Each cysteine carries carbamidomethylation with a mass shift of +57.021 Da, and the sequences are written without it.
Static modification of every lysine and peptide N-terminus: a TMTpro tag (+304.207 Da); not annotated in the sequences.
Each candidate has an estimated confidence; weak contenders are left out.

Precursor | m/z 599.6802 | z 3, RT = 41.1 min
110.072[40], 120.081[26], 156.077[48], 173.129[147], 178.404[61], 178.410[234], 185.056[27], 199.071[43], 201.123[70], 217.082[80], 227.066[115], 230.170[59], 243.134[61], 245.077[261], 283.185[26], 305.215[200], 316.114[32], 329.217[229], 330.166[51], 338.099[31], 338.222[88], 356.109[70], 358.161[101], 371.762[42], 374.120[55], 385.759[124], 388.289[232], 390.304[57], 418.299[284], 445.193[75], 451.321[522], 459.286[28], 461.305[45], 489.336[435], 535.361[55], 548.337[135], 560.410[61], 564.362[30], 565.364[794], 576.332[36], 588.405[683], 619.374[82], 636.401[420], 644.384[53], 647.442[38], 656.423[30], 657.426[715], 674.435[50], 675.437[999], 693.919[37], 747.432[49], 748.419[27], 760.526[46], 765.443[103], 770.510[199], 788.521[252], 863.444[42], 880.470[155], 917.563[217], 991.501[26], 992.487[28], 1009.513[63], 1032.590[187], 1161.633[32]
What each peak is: 451.32 = y1 +K | 565.36 = y2 +N | 283.19 = y2^2+ | 636.40 = y3 +A | 765.44 = y4 +E | 880.47 = y5 +D | 1009.51 = y6 +E | 418.30 = b1 +I | 489.34 = b2 +A | 588.41 = b3 +V | 675.44 = b4 +S | 788.52 = b5 +I | 917.56 = b6 +E | 1032.59 = b7 +D | 1161.63 = b8 +E | 548.34 = y2-17 | 619.37 = y3-17 | 747.43 = y4-18 | 748.42 = y4-17 | 863.44 = y5-17 | 991.50 = y6-18 | 992.49 = y6-17 | 657.43 = b4-18 | 770.51 = b5-18 | 390.30 = a1 | 560.41 = a3 | 647.44 = a4 | 760.53 = a5 | 173.13 = int SI-28 | 201.12 = int SI | 217.08 = int ED-28 | 227.07 = int ED-18 | 243.13 = int IE | 245.08 = int ED | 316.11 = int DEA | 330.17 = int SIE | 356.11 = int EDE-18 | 358.16 = int IED | 374.12 = int EDE | 445.19 = int SIED | 305.22 = intact tag
What it could be:
  IAVSIEDEANK	0.99
Elemental formula: C66[13C]14H135N15[15N]4O26
Monoisotopic mass: 1796.0177 Da
Error: +0.6 ppm
Cleavages seen: 10 of 10
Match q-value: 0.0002
Protein: Constitutive coactivator of PPAR-gamma-like protein 1 (FAM120A, Q9NZB2)
Species: Homo sapiens
Measured neutral mass: 1796.019 Da
Residues whose order the peaks leave open: none

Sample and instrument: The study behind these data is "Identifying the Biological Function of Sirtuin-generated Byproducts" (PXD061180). Taxonomy: Homo sapiens. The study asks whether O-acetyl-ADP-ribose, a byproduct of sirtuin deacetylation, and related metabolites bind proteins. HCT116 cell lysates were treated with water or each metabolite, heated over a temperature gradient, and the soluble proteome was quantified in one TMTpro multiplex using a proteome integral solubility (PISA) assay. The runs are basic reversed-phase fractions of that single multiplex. Conditions of this sample: strain: HCT116; material: cell lysate; extract: soluble fraction after 48-58 °C heat gradient; multiplexed treatments: water control, O-acetyl-ADP-ribose, ADP-ribose, nicotinamide, NAD, AMP (1 mM each). For digestion, trypsin was used. Fragment spectra were generated by HCD and measured on Orbitrap Fusion Lumos.